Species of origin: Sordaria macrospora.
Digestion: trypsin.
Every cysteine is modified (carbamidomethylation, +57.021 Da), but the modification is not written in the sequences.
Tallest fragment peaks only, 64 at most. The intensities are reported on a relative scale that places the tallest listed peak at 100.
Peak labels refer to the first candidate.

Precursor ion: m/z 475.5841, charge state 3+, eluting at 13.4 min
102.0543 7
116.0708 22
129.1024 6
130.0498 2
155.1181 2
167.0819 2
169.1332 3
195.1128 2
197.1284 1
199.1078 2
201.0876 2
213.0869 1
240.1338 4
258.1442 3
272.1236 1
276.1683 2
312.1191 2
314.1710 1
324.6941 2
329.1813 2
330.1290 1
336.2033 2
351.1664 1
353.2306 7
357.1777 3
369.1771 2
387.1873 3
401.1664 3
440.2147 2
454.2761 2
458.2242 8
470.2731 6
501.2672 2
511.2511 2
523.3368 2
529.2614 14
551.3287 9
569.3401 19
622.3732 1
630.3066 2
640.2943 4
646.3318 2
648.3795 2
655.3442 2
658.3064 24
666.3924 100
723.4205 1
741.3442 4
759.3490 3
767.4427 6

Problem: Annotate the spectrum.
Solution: {"y1": 116.0708, "y3": 314.1710, "y4": 470.2731, "y5": 569.3401, "y6": 666.3924, "y7": 767.4427, "b2": 258.1442, "b3": 387.1873, "b4": 458.2242, "b5": 529.2614, "b6": 658.3064, "b7": 759.3490, "b12++": 655.3442, "y2-H2O": 199.1078, "y5-H2O": 551.3287, "y5-H2O++": 276.1683, "y6-H2O": 648.3795, "y6-H2O++": 324.6941, "b2-H2O": 240.1338, "b3-H2O": 369.1771, "b4-H2O": 440.2147, "b5-H2O": 511.2511, "b6-H2O": 640.2943, "b7-H2O": 741.3442, "b12-H2O++": 646.3318, "a5": 501.2672, "a6": 630.3066, "PV-CO internal": 169.1332, "PV internal": 197.1284, "EA internal": 201.0876, "EAA internal": 272.1236, "EEA-H2O internal": 312.1191, "EEA internal": 330.1290, "PVR internal": 353.2306, "EEAA internal": 401.1664, "TPVR internal": 454.2761, "Imm-E": 102.0543}

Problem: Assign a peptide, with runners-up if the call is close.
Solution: KEEAAETPVRPTP 99%

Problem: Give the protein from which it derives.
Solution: PH domain-containing protein (SMACR_00211, A0A8S9A1B3), residues 323 to 335.

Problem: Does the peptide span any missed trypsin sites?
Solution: The number of missed sites is 1: after K1.

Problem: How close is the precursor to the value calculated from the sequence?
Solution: The expected m/z is 475.5842, making the error -0.2 ppm.